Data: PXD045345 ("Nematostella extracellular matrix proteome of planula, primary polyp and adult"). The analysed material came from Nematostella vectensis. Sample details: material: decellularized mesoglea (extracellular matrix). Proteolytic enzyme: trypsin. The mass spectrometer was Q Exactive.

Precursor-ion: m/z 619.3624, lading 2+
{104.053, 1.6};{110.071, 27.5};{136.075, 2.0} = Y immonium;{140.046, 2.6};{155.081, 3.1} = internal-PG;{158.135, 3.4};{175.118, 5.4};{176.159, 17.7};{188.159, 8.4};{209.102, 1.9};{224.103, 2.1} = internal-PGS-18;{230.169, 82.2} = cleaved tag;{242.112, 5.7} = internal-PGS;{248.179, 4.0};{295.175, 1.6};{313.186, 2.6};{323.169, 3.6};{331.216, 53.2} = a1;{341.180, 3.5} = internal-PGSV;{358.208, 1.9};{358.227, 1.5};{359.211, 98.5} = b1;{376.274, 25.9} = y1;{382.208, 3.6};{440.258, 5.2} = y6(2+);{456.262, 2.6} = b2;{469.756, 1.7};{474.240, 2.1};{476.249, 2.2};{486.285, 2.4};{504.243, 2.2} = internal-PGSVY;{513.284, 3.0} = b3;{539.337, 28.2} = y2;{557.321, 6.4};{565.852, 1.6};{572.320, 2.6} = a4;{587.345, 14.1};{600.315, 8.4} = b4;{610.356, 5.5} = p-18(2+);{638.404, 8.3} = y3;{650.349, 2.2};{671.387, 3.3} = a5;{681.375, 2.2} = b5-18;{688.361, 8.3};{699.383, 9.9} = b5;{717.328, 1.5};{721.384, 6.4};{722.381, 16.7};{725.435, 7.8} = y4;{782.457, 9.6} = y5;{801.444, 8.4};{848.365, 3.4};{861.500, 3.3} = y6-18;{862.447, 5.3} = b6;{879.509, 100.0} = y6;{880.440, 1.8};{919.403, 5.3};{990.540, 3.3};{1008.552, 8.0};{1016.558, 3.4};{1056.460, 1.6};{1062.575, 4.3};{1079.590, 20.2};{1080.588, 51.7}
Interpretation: [+229.1629]-EPGSVYK[+229.1629]
Chance of being right: 0.99
PTMs: a TMT 6/10/11-plex tag on the N-terminus and a TMT 6/10/11-plex tag on K7
Chemical formula: C51[13C]8H94N10[15N]2O16
Theoretical neutral mass: 1236.7120 Da
Mass error: -1.4 ppm
Matched intensity: 65%
Bonds covered: 6 of 6
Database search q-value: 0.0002
Precursor neutral mass: 1236.710 Da